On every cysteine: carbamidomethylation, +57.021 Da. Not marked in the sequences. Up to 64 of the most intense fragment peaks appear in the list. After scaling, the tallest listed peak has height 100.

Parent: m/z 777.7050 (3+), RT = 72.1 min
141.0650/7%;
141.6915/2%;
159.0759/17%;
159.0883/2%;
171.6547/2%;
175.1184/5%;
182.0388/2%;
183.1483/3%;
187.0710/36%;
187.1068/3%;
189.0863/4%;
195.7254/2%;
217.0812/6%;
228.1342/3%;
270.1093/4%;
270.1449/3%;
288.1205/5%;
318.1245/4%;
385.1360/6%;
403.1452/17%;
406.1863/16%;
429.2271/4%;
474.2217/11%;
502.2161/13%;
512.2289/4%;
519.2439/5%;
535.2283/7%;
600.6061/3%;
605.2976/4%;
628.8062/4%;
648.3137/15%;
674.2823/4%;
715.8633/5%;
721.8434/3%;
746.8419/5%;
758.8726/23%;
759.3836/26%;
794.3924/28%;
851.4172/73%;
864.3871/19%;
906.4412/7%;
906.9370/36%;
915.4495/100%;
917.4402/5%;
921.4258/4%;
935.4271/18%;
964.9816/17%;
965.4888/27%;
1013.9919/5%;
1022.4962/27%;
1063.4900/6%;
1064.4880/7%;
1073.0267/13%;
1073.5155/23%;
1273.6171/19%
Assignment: GETDVQNASRPIQASEIEACR
Certainty: high
Close rivals: none close
Calculated monoisotopic mass: 2330.0921 Da
Mass error: +0.5 ppm
Matched intensity: 83%
Precursor neutral mass: 2330.093 Da
Residues the ladder does not order: G1-E2, S9-R10, P11-I12, S15-E16, A19-C20
Identified fragments:
141.0650/7% [?];
141.6915/2% [?];
159.0759/17% [a2];
159.0883/2% [?];
171.6547/2% [?];
175.1184/5% [y1];
182.0388/2% [?];
183.1483/3% [?];
187.0710/36% [b2];
187.1068/3% [?];
189.0863/4% [int TD-CO];
195.7254/2% [?];
217.0812/6% [int TD];
228.1342/3% [int VQ];
270.1093/4% [b3-H2O];
270.1449/3% [?];
288.1205/5% [b3];
318.1245/4% [y2-NH3];
385.1360/6% [b4-H2O];
403.1452/17% [b4];
406.1863/16% [y3];
429.2271/4% [?];
474.2217/11% [a5];
502.2161/13% [b5];
512.2289/4% [?];
519.2439/5% [?];
535.2283/7% [y4];
600.6061/3% [?];
605.2976/4% [?];
628.8062/4% [y11-NH3++];
648.3137/15% [y5];
674.2823/4% [?];
715.8633/5% [?];
721.8434/3% [?];
746.8419/5% [?];
758.8726/23% [y13++];
759.3836/26% [?];
794.3924/28% [y14++];
851.4172/73% [y15++];
864.3871/19% [y7];
906.4412/7% [y16-H2O++];
906.9370/36% [y16-NH3++];
915.4495/100% [y16++];
917.4402/5% [?];
921.4258/4% [?];
935.4271/18% [y8];
964.9816/17% [y17++];
965.4888/27% [y17++ isotope];
1013.9919/5% [y18-NH3++];
1022.4962/27% [y18++];
1063.4900/6% [y9];
1064.4880/7% [y9 isotope];
1073.0267/13% [y19++];
1073.5155/23% [?];
1273.6171/19% [y11]

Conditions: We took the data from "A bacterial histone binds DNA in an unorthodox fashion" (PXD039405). Recorded for this sample: organism: Bdellovibrio bacteriovorus; material: cells; extract: whole cell extract; method: Q Exactive, HCD, 120 min gradient. The digesting enzyme was trypsin. MS2 fragmentation method: HCD.